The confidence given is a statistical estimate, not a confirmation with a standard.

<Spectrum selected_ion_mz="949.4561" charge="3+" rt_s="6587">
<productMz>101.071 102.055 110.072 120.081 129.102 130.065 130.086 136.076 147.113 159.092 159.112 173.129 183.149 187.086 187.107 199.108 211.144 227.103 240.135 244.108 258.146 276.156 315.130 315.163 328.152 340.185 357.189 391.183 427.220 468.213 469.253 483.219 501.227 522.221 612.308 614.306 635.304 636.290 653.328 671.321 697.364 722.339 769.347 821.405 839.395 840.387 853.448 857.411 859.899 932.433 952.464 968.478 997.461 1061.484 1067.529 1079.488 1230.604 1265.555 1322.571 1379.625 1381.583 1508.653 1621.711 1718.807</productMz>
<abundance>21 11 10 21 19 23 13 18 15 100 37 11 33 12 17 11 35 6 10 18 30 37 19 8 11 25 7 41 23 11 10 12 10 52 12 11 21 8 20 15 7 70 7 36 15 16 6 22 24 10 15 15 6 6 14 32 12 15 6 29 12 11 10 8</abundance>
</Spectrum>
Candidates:
1) SVQGELGWIASPLEGGWEEVSIMDEK	99%
Calculated mass: 2845.3480 Da | Precursor mass error: -0.5 ppm | Matched intensity: 78% | Cleavages seen: 19 of 25 | From protein: Ephrin type-A receptor 4 (EPHA4, P54764) | Measured neutral mass: 2845.346 Da | Order taken from the database: S1-V2, G4-E5, G7-W8, I9-S11
Ion assignments: {"y1": 147.113, "y2": 276.156, "y3": 391.183, "y4": 522.221, "y5": 635.304, "y6": 722.339, "y7": 821.405, "y9": 1079.488, "y10": 1265.555, "y11": 1322.571, "y12": 1379.625, "y13": 1508.653, "y14": 1621.711, "y15": 1718.807, "y15++": 859.899, "b2": 187.107, "b3": 315.163, "b5": 501.227, "b6": 614.306, "b8": 857.411, "y1-H2O": 129.102, "y1-NH3": 130.086, "y2-H2O": 258.146, "y3-H2O++": 187.086, "y8-H2O": 932.433, "y9-H2O": 1061.484, "b5-H2O": 483.219, "b7-H2O": 653.328, "b8-H2O": 839.395, "b8-NH3": 840.387, "a2": 159.112, "internal-PL-CO": 183.149, "internal-PL": 211.144, "internal-GW": 244.108, "internal-QGE": 315.130, "internal-PLE": 340.185, "internal-LGW": 357.189, "internal-SPLE": 427.220, "imm. Q": 101.071, "imm. E": 102.055, "imm. W": 159.092}

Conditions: Sample species: Homo sapiens. The sample: material: cerebrospinal fluid; method: label-free nanoLC-MS/MS, Q Exactive DDA Top12. Tandem mass spectra were obtained by HCD.